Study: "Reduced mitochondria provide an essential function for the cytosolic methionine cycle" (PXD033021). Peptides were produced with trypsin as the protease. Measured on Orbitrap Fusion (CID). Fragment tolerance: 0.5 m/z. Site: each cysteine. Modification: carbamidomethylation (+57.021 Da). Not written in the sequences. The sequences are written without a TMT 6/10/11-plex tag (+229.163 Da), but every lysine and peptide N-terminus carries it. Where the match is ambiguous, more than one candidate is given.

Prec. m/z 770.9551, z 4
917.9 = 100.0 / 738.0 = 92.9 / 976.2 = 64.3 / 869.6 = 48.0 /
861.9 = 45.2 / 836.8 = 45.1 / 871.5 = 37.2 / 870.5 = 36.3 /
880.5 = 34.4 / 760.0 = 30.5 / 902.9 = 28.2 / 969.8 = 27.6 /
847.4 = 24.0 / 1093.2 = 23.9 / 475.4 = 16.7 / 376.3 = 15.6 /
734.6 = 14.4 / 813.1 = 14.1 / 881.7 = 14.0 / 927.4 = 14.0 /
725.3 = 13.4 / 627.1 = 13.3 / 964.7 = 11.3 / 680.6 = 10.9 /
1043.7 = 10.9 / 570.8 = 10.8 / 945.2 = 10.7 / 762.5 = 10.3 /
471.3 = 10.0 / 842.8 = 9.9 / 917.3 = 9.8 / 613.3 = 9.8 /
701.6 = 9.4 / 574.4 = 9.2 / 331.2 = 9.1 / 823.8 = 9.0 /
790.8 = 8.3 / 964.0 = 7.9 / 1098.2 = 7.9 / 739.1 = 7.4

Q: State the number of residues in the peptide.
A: 27 residues long.

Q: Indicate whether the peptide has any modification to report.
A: No, nothing to report.

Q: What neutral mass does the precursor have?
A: Computed: 3079.791 Da. Method: (m/z − 1.00728) × 4.

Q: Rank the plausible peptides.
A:
#1 TPLTVEAYVRPPRPVPVVPAVAAPAQR (very strong, 99%)

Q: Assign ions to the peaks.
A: 331.2 b1, 471.3 y4, 570.8 b13+++, 613.3 y6, 627.1 y18+++, 680.6 b10++, 701.6 b17+++, 734.6 b18+++, 738.0 y21+++, 790.8 b20+++, 813.1 y16++, 823.8 b21+++, 861.9 y17++, 880.5 y9, 917.9 y26+++, 969.8 b26+++